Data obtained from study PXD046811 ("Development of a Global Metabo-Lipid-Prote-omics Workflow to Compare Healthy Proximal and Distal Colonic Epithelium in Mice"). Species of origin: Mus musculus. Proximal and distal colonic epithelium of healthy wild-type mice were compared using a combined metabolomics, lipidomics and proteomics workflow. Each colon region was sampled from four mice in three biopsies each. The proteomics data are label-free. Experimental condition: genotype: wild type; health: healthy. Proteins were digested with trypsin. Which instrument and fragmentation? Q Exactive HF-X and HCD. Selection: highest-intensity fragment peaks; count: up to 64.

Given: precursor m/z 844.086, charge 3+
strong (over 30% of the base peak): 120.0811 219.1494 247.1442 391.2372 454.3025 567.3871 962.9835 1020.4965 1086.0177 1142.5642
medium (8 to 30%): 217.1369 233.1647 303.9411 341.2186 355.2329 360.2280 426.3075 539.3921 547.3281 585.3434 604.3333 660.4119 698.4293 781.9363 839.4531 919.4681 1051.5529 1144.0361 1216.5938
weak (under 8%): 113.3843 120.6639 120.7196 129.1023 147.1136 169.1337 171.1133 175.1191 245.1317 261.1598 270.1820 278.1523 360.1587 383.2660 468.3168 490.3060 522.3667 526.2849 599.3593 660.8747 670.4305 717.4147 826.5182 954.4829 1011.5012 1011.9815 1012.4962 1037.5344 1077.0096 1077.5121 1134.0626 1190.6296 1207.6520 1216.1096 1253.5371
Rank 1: VFIMDSC(cam)DELIPEYLNFIRGV
ID confidence: confident, 99%
Formula: C115H176N26O34S2
Monoisotopic mass: 2529.2284 Da
Matched intensity: 61%
Bonds covered: 11 of 20
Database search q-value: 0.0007
Protein: Heat shock protein HSP 90-beta (Hsp90ab1, P11499)
Position in protein: 360-380
Precursor neutral mass: 2529.236 Da
Peptide ends: one end was not made by the enzyme
Residues whose order the peaks leave open: P12-V21
Peak assignments:
- imm F, 120.0811
- int(IM-28), 217.1369
- a2, 219.1494
- int(FI-28), 233.1647
- int(IM), 245.1317
- b2, 247.1442
- int(FI), 261.1598
- int(IMD), 360.1587
- b3, 360.2280
- y10^2, 604.3333
- y11^2, 660.8747
- y12^2, 717.4147
- y13^2, 781.9363
- y14^2, 839.4531
- y15^2, 919.4681
- y16-17^2, 954.4829
- y16^2, 962.9835
- y17-18^2, 1011.5012
- y17-17^2, 1011.9815
- y17^2, 1020.4965
- y18-18^2, 1077.0096
- y18-17^2, 1077.5121
- y18^2, 1086.0177
- y19-17^2, 1134.0626
- y19^2, 1142.5642
- y10-17, 1190.6296
- y10, 1207.6520
- y20^2, 1216.1096